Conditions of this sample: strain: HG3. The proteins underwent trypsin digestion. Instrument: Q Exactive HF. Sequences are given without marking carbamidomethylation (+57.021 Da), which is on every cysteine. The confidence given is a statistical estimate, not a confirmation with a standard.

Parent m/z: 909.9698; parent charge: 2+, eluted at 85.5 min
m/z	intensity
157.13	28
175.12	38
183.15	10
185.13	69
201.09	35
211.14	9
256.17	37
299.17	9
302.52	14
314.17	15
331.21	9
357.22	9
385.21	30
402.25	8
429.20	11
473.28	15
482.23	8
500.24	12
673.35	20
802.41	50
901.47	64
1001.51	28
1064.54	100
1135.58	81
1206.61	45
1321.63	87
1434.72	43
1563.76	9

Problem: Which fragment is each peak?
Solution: 175.12 y1; 331.21 y3; 402.25 y4; 473.28 y5; 673.35 y7; 802.41 y8; 901.47 y9; 1064.54 y10; 1135.58 y11; 1206.61 y12; 1321.63 y13; 1434.72 y14; 1563.76 y15; 185.13 b2; 256.17 b3; 385.21 b4; 157.13 a2; 357.22 a4; 201.09 internal AE; 299.17 internal AAGV; 314.17 internal LAE

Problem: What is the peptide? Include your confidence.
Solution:
1. ALAELDAAYVEAEAAGVR - 99%